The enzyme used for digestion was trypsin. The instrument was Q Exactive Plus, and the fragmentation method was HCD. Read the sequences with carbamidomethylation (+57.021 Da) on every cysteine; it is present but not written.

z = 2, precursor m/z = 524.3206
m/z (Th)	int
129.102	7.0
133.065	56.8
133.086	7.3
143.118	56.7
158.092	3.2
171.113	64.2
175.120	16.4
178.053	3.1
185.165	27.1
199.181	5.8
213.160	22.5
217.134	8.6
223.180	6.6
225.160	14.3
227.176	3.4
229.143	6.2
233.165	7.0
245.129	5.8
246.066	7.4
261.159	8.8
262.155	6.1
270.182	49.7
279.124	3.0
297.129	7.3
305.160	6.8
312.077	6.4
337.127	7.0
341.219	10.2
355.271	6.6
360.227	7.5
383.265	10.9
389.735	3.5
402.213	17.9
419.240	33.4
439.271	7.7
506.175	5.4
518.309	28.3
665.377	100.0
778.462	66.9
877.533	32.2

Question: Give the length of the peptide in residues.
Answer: The peptide is 9 residues long.

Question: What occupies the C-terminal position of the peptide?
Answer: Arginine (R)

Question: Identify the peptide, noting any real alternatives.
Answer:
#1 AVVIFVPFR, 99%

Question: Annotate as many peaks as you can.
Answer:
175.120,y1
419.240,y3
518.309,y4
665.377,y5
778.462,y6
389.735,y6++
877.533,y7
439.271,y7++
171.113,b2
270.182,b3
383.265,b4
158.092,y1-NH3
305.160,y2-NH3
402.213,y3-NH3
143.118,a2
355.271,a4
185.165,internal VI-CO
213.160,internal VI
217.134,internal PF-CO
233.165,internal IF-CO
245.129,internal PF
261.159,internal IF
360.227,internal VIF

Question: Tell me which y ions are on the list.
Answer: y1, y3, y4, y5, y6 and y7.

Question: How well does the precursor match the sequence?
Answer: Since the calculated m/z is 524.3211, the error works out to -1.0 ppm.

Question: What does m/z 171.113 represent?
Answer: m/z 171.113 is labelled b2, which refers to the first 2 residues (AV), charge 1+.